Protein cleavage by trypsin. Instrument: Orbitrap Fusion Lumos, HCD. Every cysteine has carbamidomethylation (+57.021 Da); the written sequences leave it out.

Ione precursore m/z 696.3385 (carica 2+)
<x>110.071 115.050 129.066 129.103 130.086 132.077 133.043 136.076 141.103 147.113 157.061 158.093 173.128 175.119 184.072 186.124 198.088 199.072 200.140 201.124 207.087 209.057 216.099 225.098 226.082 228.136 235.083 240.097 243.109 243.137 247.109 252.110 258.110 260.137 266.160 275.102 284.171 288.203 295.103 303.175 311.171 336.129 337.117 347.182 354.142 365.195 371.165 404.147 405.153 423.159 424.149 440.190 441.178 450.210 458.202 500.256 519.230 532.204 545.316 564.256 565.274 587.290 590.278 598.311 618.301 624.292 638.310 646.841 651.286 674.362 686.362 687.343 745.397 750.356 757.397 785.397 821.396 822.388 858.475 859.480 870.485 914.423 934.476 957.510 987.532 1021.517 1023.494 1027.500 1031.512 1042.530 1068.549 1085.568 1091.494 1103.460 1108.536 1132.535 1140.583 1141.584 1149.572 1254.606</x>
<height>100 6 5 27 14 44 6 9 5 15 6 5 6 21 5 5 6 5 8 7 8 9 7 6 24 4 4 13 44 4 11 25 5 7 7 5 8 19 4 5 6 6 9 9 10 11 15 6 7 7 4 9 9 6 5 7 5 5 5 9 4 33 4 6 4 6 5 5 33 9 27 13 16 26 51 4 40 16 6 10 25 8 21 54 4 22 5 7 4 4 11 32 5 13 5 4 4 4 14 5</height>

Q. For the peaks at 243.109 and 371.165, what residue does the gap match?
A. Delta = 128.056; match: glutamine (Q) (residue mass 128.059).

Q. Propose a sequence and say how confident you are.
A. NQQSLAVSNM(+15.99)GAR - 0.99

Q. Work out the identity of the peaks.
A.
957.510: y10-CH4SO
757.397: y8-CH4SO
243.109: b2
821.396: y8
587.290: y6-CH4SO
651.286: y6
1085.568: y11-CH4SO
686.362: y7-CH4SO
750.356: y7
870.485: y9-CH4SO
226.082: b2-NH3
1021.517: y10
175.119: y1
934.476: y9
371.165: b3
1149.572: y11
687.343: precursor-H2O^2+
354.142: b3-NH3
441.178: b4-NH3
440.190: b4-H2O
564.256: y5
500.256: y5-CH4SO
225.098: b2-H2O
450.210: y4
458.202: b4
158.093: y1-NH3
303.175: y3
1132.535: y11-NH3

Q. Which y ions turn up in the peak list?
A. y1, y3, y4, y5, y6, y7, y8, y9, y10 and y11.

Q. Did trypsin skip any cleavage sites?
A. No missed sites.

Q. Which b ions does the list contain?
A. b2, b3 and b4.